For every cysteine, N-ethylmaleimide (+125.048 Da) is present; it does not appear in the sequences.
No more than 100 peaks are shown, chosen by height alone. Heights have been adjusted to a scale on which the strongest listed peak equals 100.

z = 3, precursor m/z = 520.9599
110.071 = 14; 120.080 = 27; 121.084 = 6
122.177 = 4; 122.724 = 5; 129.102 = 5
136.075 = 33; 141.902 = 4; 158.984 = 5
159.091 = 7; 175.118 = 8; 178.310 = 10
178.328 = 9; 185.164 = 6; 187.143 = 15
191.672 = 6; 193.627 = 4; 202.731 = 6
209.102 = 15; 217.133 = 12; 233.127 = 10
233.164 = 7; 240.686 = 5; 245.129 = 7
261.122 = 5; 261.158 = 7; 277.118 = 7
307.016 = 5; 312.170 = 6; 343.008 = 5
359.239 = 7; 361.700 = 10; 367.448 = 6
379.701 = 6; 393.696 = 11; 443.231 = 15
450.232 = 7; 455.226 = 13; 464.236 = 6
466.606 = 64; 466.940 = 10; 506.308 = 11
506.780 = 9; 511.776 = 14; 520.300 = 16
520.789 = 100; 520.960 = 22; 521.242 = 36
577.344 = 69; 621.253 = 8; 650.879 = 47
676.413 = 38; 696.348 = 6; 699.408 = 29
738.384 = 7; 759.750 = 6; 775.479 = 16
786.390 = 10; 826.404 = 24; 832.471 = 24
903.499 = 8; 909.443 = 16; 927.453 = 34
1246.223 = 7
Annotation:
mz,ion
175.12,y1 +R
359.24,y3 +LA
506.31,y4 +F
577.34,y5 +A
676.41,y6 +V
775.48,y7 +V
650.88,y12^2+
699.41,y13^2+ +P
466.61,y13^3+
261.12,b2 +YP
786.39,b7
393.70,b7^2+
443.23,b8^2+ +V
233.13,a2
520.96,p^3+
217.13,PF-CO internal
233.16,FL-CO internal
245.13,PF internal
261.16,FL internal
110.07,immonium H
120.08,immonium F
136.08,immonium Y
121.08,immonium F isotope
466.94,y13^3+ isotope
Sequence: YPFLAGHVVAFLAR
Probability: 99%
Could also be: none found
Calculated mass: 1559.8613 Da; Precursor error: -2.2 ppm; Explained intensity: 50%; Bonds covered: 8 of 13; Residues whose order the peaks leave open: F3-H7, L12-A13

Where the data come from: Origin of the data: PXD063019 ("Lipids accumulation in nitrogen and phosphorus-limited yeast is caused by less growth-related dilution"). Species listed for the study: Yarrowia lipolytica and Rhodotorula toruloides. Experimental condition: strain: IFO0880; material: cells; method: label-free data-dependent acquisition, Orbitrap Fusion Lumos. Protease for the digest: trypsin. Note that fragmentation was by HCD.